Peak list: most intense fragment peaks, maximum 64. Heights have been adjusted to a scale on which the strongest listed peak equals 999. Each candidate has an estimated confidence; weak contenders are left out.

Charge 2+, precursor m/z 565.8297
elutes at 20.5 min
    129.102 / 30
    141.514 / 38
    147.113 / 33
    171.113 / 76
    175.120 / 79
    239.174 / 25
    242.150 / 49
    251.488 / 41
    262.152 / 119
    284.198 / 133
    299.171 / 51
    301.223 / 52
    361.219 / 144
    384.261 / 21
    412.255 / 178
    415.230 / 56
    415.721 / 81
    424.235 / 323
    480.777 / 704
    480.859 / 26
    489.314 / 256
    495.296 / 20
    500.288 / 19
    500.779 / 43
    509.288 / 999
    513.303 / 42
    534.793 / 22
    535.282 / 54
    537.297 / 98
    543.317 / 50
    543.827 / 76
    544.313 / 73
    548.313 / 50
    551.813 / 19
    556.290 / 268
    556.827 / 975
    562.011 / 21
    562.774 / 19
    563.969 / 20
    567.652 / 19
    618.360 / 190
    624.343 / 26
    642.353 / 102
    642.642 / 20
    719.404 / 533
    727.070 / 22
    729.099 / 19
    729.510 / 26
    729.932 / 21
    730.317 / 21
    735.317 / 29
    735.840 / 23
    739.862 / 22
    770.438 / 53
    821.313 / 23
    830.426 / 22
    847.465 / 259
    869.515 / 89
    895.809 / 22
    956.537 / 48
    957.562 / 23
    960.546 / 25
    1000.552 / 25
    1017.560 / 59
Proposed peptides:
  IGLQTEKVSR [0.99]
Molecular formula: C48H87N15O16 | Precursor mass error: -0.6 ppm | Explained intensity: 82%
What each peak is:
    129.102 / 30 ?
    141.514 / 38 ?
    147.113 / 33 ?
    171.113 / 76 b_2
    175.120 / 79 y_1
    239.174 / 25 ?
    242.150 / 49 internal LQ
    251.488 / 41 ?
    262.152 / 119 y_2
    284.198 / 133 b_3
    299.171 / 51 internal GLQ
    301.223 / 52 ?
    361.219 / 144 y_3
    384.261 / 21 a_4
    412.255 / 178 b_4
    415.230 / 56 y_7-H2O²⁺
    415.721 / 81 y_7-NH3²⁺
    424.235 / 323 y_7²⁺
    480.777 / 704 y_8²⁺
    480.859 / 26 ?
    489.314 / 256 y_4
    495.296 / 20 b_5-H2O
    500.288 / 19 y_9-H2O²⁺
    500.779 / 43 y_9-NH3²⁺
    509.288 / 999 y_9²⁺
    513.303 / 42 b_5
    534.793 / 22 ?
    535.282 / 54 ?
    537.297 / 98 ?
    543.317 / 50 ?
    543.827 / 76 ?
    544.313 / 73 ?
    548.313 / 50 ?
    551.813 / 19 ?
    556.290 / 268 ?
    556.827 / 975 precursor-H2O²⁺
    562.011 / 21 ?
    562.774 / 19 ?
    563.969 / 20 ?
    567.652 / 19 ?
    618.360 / 190 y_5
    624.343 / 26 b_6-H2O
    642.353 / 102 b_6
    642.642 / 20 ?
    719.404 / 533 y_6
    727.070 / 22 ?
    729.099 / 19 ?
    729.510 / 26 ?
    729.932 / 21 ?
    730.317 / 21 ?
    735.317 / 29 ?
    735.840 / 23 ?
    739.862 / 22 ?
    770.438 / 53 b_7
    821.313 / 23 ?
    830.426 / 22 y_7-NH3
    847.465 / 259 y_7
    869.515 / 89 b_8
    895.809 / 22 ?
    956.537 / 48 b_9
    957.562 / 23 ?
    960.546 / 25 y_8
    1000.552 / 25 y_9-NH3
    1017.560 / 59 y_9

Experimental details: Conditions of this sample: run type: standard. Fragmentation by HCD. No biological sample was used; the peptides were synthesised.